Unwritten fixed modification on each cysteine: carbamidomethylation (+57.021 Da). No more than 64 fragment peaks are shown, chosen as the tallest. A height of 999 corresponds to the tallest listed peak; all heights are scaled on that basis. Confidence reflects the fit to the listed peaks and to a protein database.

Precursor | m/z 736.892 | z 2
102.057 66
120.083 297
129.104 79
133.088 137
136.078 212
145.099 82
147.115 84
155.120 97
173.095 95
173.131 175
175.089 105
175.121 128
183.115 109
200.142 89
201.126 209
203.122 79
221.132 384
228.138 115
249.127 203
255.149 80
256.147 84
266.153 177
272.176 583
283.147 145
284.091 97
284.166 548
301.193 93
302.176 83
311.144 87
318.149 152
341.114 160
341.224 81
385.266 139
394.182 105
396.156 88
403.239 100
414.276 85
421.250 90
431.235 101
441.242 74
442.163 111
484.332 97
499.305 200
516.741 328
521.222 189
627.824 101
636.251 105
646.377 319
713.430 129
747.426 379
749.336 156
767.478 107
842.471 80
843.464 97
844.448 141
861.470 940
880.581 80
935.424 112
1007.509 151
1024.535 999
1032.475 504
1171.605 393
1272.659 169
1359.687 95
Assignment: LSTFYNTFNLPR
Assignment confidence: 0.99
Alternative assignments: none found
Mods: none; Elemental formula: C69H101N17O19; Monoisotopic mass: 1471.7460 Da; Backbone bonds with an ion: 10 of 11; Neutral mass: 1471.769 Da; Residues the ladder does not order: N9-L10
Ions assigned:
- 1024.54: y8
- 861.47: y7
- 272.18: y2
- 284.17: b3-H2O
- 1171.61: y9
- 221.13: TF-CO internal
- 747.43: y6
- 646.38: y5
- 120.08: imm(F)
- 136.08: imm(Y)
- 201.13: b2
- 249.13: TF internal
- 499.31: y4
- 173.13: a2
- 1272.66: y10
- 1007.51: y8-NH3
- 283.15: FY-CO internal
- 844.45: y7-NH3
- 175.12: y1
- 228.14: NL internal
- 183.12: b2-H2O
- 431.24: y7++
- 627.82: y10-H2O++
- 843.46: y7-H2O
- 1359.69: y11
- 200.14: NL-CO internal
- 311.14: FY internal
- 302.18: b3
- 255.15: y2-NH3

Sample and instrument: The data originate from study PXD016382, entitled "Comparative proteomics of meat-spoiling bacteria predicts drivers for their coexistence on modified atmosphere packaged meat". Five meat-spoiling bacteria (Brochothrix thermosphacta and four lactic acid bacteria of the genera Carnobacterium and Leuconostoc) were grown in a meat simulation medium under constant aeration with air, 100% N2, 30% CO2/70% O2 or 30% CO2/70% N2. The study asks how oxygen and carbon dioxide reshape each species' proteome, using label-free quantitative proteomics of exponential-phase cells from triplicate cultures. Recorded for this sample: material: bacterial cells; medium: meat simulation medium; time: exponential growth phase. Digest: trypsin. Instrument used: Q Exactive HF-X. Fragmentation used: HCD.